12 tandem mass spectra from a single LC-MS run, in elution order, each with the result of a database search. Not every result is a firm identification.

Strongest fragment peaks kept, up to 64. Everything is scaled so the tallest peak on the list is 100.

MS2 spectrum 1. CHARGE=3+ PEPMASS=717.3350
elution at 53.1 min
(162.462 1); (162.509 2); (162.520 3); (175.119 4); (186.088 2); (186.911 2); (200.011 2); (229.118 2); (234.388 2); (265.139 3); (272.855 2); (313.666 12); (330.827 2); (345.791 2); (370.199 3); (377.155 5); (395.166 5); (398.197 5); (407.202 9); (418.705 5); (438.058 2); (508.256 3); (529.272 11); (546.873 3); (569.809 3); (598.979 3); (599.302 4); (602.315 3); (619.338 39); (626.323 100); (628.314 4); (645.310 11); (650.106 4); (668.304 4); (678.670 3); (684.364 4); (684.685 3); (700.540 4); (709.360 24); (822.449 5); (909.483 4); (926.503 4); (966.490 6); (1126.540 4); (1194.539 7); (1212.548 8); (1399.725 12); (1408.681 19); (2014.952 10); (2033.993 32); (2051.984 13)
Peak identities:
m/z 175.119: y1 +R
m/z 529.272: y4 +PQE
m/z 265.139: y4(2+)
m/z 626.323: y5 +P
m/z 313.666: y5(2+)
m/z 395.166: b3 +EQH
m/z 508.256: b4 +I
m/z 645.310: b5 +H
m/z 407.202: b7(2+) +PA
m/z 709.360: y6-H3PO4
m/z 822.449: y7-H3PO4
m/z 909.483: y8-H3PO4
m/z 966.490: y9-H3PO4
m/z 1126.540: y10-H3PO4
m/z 377.155: b3-H2O
m/z 398.197: b7-H2O(2+)
m/z 1212.548: b11-H2O
Top candidate: EQHIHPALC[Carbamidomethyl]GSLT[Phospho]PPQER
Posterior probability: 98%
Calculated monoisotopic mass: 2148.9776 Da
Precursor mass error: +2.6 ppm

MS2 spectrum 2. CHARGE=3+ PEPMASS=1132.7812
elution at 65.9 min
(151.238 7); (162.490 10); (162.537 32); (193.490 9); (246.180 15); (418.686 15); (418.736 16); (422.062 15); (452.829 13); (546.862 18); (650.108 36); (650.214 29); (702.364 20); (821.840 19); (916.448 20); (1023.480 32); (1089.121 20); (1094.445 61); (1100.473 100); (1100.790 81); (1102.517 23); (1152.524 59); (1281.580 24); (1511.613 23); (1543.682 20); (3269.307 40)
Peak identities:
m/z 246.180: y2 +VK
m/z 702.364: y6
m/z 916.448: y8 +VD
m/z 1102.517: y10 +GE
m/z 1023.480: b8
m/z 1152.524: b9 +E
m/z 1281.580: b10 +E
m/z 1511.613: b12 +DD
Top candidate: [Gln->pyro-Glu]-QQEQQRELEEDDENS[Phospho]DEEGEVDSHTMVK
Posterior probability: 90%
Calculated monoisotopic mass: 3395.3257 Da
Precursor mass error: -1.1 ppm
Protein: Serine/threonine-protein kinase 3 (stk3, A0A6P6RG86)

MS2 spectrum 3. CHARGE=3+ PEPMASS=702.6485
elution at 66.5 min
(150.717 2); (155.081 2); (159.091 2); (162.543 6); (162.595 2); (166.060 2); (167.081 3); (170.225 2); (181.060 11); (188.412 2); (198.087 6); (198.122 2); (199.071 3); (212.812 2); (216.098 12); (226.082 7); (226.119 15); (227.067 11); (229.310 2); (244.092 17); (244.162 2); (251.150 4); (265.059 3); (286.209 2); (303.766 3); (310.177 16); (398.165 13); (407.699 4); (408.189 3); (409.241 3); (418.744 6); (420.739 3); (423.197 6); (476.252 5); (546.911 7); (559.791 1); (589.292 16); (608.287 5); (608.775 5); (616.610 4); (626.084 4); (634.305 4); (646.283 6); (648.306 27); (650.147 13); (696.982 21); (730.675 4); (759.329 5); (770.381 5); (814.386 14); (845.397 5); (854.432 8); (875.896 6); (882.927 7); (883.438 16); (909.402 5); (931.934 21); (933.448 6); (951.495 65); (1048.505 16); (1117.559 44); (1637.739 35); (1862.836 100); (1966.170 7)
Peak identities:
m/z 310.177: y2 +YK
m/z 409.241: y3 +V
m/z 854.432: y7
m/z 951.495: y8 +P
m/z 476.252: y8(2+)
m/z 608.287: y10(2+) +PS[Phospho]
m/z 1637.739: y14
m/z 1862.836: y16 +PQ
m/z 931.934: y16(2+)
m/z 244.092: b2 +QD
m/z 1117.559: y10-H3PO4
m/z 770.381: y14-H3PO4(2+)
m/z 882.927: y16-H3PO4(2+)
m/z 226.082: b2-H2O
m/z 227.067: b2-NH3
m/z 216.098: a2
m/z 696.982: precursor-NH3(3+)
m/z 155.081: internal PG
m/z 198.122: internal PQ-CO
m/z 226.119: internal PQ
m/z 251.150: internal IH
m/z 265.059: internal PS[Phospho]
m/z 398.165: internal DPQG
m/z 423.197: internal GDIH
Top candidate: QDPQGDIHPS[Phospho]PPGQYVYK
Posterior probability: 90%
Calculated monoisotopic mass: 2104.9255 Da
Precursor mass error: -0.9 ppm
Protein: Microtubule-associated protein (LOC113116631, A0A6P6R6I7)

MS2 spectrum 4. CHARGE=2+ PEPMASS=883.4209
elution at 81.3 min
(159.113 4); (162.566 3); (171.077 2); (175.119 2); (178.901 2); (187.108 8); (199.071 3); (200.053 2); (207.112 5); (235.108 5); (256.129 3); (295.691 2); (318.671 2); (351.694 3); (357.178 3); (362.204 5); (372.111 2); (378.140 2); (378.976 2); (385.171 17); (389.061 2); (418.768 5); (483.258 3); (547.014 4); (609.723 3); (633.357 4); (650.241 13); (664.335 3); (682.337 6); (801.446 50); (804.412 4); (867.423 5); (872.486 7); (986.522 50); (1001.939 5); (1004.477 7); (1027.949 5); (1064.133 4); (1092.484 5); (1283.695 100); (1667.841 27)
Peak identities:
m/z 362.204: y3 +SQK
m/z 633.357: y6 +SAL
m/z 801.446: y8 +PA
m/z 872.486: y9 +A
m/z 986.522: y10 +N
m/z 1283.695: y13 +PSI
m/z 187.108: b2 +SV
m/z 256.129: b3-H3PO4
m/z 385.171: b4-H3PO4
m/z 682.337: b7-H3PO4
m/z 867.423: b9-H3PO4
m/z 159.113: a2
m/z 483.258: internal PSINA
Top candidate: SVS[Phospho]EPSINAPASALSQK
Posterior probability: 85%
Alternatives: S[Phospho]VSEPSINAPASALSQK (15%)
The peaks do not settle the modification site.
Calculated monoisotopic mass: 1764.8295 Da
Precursor mass error: -1.3 ppm
Protein: MICAL-like protein 1 isoform X1 (LOC113049906, A0A6P6KBC7)

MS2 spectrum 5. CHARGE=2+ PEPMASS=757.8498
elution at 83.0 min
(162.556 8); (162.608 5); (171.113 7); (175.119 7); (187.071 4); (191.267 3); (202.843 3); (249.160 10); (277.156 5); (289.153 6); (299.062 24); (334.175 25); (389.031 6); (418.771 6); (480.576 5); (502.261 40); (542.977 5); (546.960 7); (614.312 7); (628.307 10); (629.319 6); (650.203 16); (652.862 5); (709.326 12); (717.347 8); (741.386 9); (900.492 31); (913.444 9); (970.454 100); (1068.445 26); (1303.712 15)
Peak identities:
m/z 175.119: y1 +R
m/z 502.261: y4 +PTE
m/z 1068.445: y10
m/z 171.113: b2 +AV
m/z 334.175: b3 +Y
m/z 628.307: y6-H3PO4
m/z 741.386: y7-H3PO4
m/z 913.444: y9-H3PO4
m/z 970.454: y10-H3PO4
m/z 249.160: internal YL-CO
m/z 277.156: internal YL
Top candidate: AVYLGGDIGS[Phospho]PTER
Posterior probability: 99%
Calculated monoisotopic mass: 1513.6814 Da
Precursor mass error: +2.4 ppm
Protein: non-specific serine/threonine protein kinase (LOC113079047, A0A6P6NF94)

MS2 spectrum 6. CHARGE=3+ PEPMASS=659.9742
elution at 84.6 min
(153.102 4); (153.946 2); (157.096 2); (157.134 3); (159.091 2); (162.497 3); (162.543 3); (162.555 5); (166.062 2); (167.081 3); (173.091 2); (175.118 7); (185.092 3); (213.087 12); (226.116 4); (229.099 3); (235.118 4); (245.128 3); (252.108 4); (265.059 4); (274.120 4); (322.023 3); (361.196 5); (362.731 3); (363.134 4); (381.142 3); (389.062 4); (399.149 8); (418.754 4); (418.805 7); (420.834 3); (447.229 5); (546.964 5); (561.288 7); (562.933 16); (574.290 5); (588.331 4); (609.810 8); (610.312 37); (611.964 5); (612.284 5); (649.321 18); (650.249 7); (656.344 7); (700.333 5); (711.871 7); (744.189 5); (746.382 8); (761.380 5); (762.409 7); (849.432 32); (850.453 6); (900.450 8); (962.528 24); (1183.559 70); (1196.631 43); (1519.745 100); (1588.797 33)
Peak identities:
m/z 175.118: y1 +R
m/z 447.229: y4 +GSQ
m/z 649.321: y6 +TT
m/z 762.409: y7 +L
m/z 849.432: y8 +S
m/z 962.528: y9 +I
m/z 1196.631: y11 +PH
m/z 711.871: y13(2+) +PE
m/z 562.933: y15(3+) +PS[Phospho]
m/z 746.382: y14-H3PO4(2+)
m/z 1588.797: y15-H3PO4
m/z 274.120: b3-H2O
Top candidate: GSFPS[Phospho]PEPHISLTTGSQR
Posterior probability: 99%
Calculated monoisotopic mass: 1976.8993 Da
Precursor mass error: +0.7 ppm
Protein: RUN domain-containing protein 3A (LOC113056300, A0A6P6L2J5)

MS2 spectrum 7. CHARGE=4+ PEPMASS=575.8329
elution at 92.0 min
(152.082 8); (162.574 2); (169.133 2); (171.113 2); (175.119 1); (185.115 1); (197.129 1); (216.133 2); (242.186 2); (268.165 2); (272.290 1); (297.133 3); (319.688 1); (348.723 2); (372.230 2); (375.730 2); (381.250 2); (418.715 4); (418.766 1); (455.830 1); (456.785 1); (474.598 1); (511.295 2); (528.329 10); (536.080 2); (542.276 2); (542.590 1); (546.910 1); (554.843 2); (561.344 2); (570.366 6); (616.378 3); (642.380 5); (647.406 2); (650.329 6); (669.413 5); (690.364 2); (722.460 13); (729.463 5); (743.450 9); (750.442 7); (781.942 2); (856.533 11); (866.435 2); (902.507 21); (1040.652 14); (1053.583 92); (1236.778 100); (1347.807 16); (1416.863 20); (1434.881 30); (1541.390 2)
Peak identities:
m/z 528.329: y4
m/z 743.450: y6 +SK
m/z 372.230: y6(2+)
m/z 856.533: y7 +I
m/z 1040.652: y9 +AL
m/z 570.366: y10(2+) +V
m/z 1236.778: y11 +P
m/z 669.413: y12(2+) +T
m/z 1434.881: y13 +P
m/z 242.186: b2 +LK
m/z 866.435: b8
m/z 511.295: y4-NH3
m/z 1416.863: y13-H2O
m/z 381.250: b4-NH3
m/z 169.133: internal PV-CO
m/z 171.113: internal VA
m/z 197.129: internal PV
m/z 216.133: internal SK
m/z 268.165: internal PVA
Top candidate: LKVGS[Phospho]TSLPTPVALISKPQRK
Posterior probability: 35%
Alternatives: LKVGSTS[Phospho]LPTPVALISKPQRK (35%); LKVGST[Phospho]SLPTPVALISKPQRK (20%)
The peaks do not settle the modification site.
Protein: Arf-GAP with GTPase, ANK repeat and PH domain-containing protein 1-like isoform X1 (LOC113041595, A0A6P6J6Q6)

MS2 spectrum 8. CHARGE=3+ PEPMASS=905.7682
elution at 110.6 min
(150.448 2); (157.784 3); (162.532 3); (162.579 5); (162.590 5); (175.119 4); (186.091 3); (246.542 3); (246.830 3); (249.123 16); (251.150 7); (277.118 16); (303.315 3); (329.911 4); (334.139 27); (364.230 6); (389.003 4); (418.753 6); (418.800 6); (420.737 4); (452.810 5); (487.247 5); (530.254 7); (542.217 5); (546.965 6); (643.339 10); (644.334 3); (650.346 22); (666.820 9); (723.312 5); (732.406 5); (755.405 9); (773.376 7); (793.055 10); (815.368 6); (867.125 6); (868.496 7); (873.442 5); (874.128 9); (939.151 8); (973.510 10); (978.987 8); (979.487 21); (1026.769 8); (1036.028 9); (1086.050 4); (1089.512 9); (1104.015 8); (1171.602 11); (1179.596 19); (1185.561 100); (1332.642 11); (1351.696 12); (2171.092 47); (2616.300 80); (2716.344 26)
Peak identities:
m/z 644.334: y5
m/z 773.376: y6 +E
m/z 973.510: y8 +TV
m/z 487.247: y8(2+)
m/z 1185.561: y10 +PD
m/z 1332.642: y11 +F
m/z 666.820: y11(2+)
m/z 277.118: b2 +FE
m/z 334.139: b3 +G
m/z 732.406: b7
m/z 978.987: y17-H3PO4(2+)
m/z 2171.092: y19-H3PO4
m/z 1086.050: y19-H3PO4(2+)
m/z 530.254: b5-H2O
m/z 643.339: b6-H2O
m/z 873.442: b16-H3PO4(2+)
m/z 249.123: a2
Top candidate: FEGLTIAQKS[Phospho]LDFPDTVERPEDK
Posterior probability: 90%
Alternatives: FEGLT[Phospho]IAQKSLDFPDTVERPEDK (10%)
The peaks do not settle the modification site.
Calculated monoisotopic mass: 2714.2840 Da
Precursor mass error: -0.5 ppm
Protein: Protein PRRC2C-like isoform X1 (LOC113063053, A0A6P6LWZ4)

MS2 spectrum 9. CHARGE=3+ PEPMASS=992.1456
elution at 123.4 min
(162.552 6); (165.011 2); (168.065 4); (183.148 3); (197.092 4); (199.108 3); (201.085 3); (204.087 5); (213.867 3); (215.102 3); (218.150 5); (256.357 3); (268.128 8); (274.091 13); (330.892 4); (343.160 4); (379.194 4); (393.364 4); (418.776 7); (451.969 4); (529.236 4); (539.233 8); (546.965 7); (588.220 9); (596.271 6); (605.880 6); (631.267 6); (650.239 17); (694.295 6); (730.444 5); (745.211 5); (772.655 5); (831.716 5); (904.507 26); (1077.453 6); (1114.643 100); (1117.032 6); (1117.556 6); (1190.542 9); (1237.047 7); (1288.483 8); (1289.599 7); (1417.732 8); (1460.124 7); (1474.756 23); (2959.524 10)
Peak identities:
m/z 218.150: y2 +AK
m/z 730.444: y7
m/z 904.507: y9 +SS
m/z 1114.643: y11 +PI
m/z 1417.732: y14 +GDM
m/z 1474.756: y15 +G
m/z 588.220: b9(2+)
m/z 694.295: b11(2+) +IV
m/z 1077.453: b9-H3PO4
m/z 539.233: b9-H3PO4(2+)
m/z 1190.542: b10-H3PO4
m/z 1289.599: b11-H3PO4
m/z 343.160: internal LGGD
Top candidate: TYSRQES[Phospho]QDIVLGGDMPISSIQATVAK
Posterior probability: 70%
Alternatives: TYS[Phospho]RQESQDIVLGGDMPISSIQATVAK (10%); T[Phospho]YSRQESQDIVLGGDMPISSIQATVAK (10%)
The peaks do not settle the modification site.
Protein: Tyrosine-protein phosphatase non-receptor type 23 (ptpn23a, A0A6P6R3D2)

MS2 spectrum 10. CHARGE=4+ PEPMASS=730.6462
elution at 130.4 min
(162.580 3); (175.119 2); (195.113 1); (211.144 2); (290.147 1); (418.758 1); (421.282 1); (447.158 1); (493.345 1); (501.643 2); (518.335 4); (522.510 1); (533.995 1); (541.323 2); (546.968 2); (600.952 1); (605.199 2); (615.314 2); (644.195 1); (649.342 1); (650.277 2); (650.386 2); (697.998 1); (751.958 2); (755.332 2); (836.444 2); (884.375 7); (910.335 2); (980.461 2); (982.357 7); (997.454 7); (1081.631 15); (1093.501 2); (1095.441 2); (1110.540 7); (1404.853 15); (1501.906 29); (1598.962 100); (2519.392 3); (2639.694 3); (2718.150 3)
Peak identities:
m/z 175.119: y1 +R
m/z 290.147: y2 +D
m/z 615.314: y5 +PVE
m/z 1081.631: y9
m/z 541.323: y9(2+)
m/z 1404.853: y12 +PII
m/z 1501.906: y13 +P
m/z 1598.962: y14 +P
m/z 982.357: b9
m/z 1095.441: b10 +L
m/z 755.332: b8-H3PO4
m/z 884.375: b9-H3PO4
m/z 997.454: b10-H3PO4
m/z 1110.540: b11-H3PO4
m/z 195.113: internal PP
m/z 211.144: internal LP
m/z 421.282: internal LLPP
m/z 518.335: internal PPPII
Top candidate: TGS[Phospho]LDGQNELLLPPPIIPLKKPVEDR
Posterior probability: 55%
Alternatives: T[Phospho]GSLDGQNELLLPPPIIPLKKPVEDR (35%)
The peaks do not settle the modification site.
Protein: Solute carrier family 41 member (LOC113041546, A0A6P6J948)

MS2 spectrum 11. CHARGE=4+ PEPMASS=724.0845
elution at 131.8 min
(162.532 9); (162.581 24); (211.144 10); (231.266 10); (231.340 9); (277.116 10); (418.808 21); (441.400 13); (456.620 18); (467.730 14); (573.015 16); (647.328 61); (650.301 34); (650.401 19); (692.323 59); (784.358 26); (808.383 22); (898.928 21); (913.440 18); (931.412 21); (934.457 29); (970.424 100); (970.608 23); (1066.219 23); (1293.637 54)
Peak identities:
m/z 784.358: y6
m/z 970.424: y8 +GE
m/z 1293.637: y11 +PLI
m/z 647.328: y11(2+)
m/z 692.323: b6
m/z 934.457: b8 +IE
m/z 467.730: b8(2+)
m/z 211.144: internal PL
Top candidate: DGKDYIIEVM[Oxidation]DSSMPLIGEHVEEDR
Posterior probability: 40%
Alternatives: DGKDYIIEVMDSSM[Oxidation]PLIGEHVEEDR (20%)
The peaks do not settle the modification site.

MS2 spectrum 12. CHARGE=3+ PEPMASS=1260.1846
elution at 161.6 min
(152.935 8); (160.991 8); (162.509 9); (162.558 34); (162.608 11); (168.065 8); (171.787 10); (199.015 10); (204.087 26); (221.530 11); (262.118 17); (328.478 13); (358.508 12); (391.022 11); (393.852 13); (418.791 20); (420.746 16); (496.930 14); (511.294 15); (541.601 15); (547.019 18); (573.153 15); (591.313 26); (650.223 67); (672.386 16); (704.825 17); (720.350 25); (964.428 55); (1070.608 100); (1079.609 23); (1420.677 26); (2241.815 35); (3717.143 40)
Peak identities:
m/z 591.313: y5
m/z 720.350: y6 +E
m/z 964.428: y8 +DE
Top candidate: KLEDLS[Phospho]VDEFMLSGFDSGEEDDFEDEESTQQK
Posterior probability: 30%
Alternatives: KLEDLSVDEFMLS[Phospho]GFDSGEEDDFEDEESTQQK (15%); KLEDLSVDEFMLSGFDS[Phospho]GEEDDFEDEESTQQK (15%)
The peaks do not settle the modification site.

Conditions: Sample: Carassius carassius. The sample: material: brain; extract: phosphopeptides (TiO2 enrichment). The proteins had been digested by trypsin. Measurements were performed with Q Exactive as the instrument.